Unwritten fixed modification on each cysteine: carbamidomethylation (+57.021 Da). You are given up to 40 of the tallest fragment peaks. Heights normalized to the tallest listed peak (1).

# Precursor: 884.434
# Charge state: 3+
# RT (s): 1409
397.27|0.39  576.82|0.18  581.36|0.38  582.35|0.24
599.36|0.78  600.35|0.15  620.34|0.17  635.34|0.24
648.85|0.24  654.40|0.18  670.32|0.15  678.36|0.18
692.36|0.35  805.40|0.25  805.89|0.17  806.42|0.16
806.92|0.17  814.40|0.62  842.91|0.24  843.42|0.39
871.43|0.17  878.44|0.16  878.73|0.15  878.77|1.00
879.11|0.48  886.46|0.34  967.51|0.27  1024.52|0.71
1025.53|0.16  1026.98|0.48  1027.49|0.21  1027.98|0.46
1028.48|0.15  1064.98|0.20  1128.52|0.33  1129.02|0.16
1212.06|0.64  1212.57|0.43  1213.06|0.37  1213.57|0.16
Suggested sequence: EKVELPSEEQVSGSQGPSEEKPAPL
Estimated confidence: 0.90
Alternatives: n/a
Explained intensity: 59%; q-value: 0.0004; Protein: A-kinase anchor protein 12 (AKAP12, Q02952); Protein positions: 375-399; Order taken from the database: E1-L5, P6-V11, S14-Q15, P17-E19, E20-K21, P22-A23, P24-L25
Labelled peaks:
397.27	y4
581.36	b5-H2O
599.36	b5
600.35	b5 isotope
620.34	y12²⁺
648.85	y13²⁺
654.40	y6
678.36	b12²⁺ or b6-H2O
692.36	y14²⁺
805.40	b15-H2O²⁺
814.40	b15²⁺
842.91	b16²⁺
878.77	prec-H2O³⁺
967.51	y9
1024.52	y10
1025.53	y10 isotope
1026.98	y20²⁺
1128.52	b21²⁺
1212.06	b23²⁺

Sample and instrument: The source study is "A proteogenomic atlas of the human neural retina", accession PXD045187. Taxon: Homo sapiens. Experimental condition: material: neural retina; clinical group: healthy (no visual impairment). Proteolytic enzyme: chymotrypsin. For these measurements the instrument was timsTOF Pro 2. Fragment tolerance: 0.5 m/z.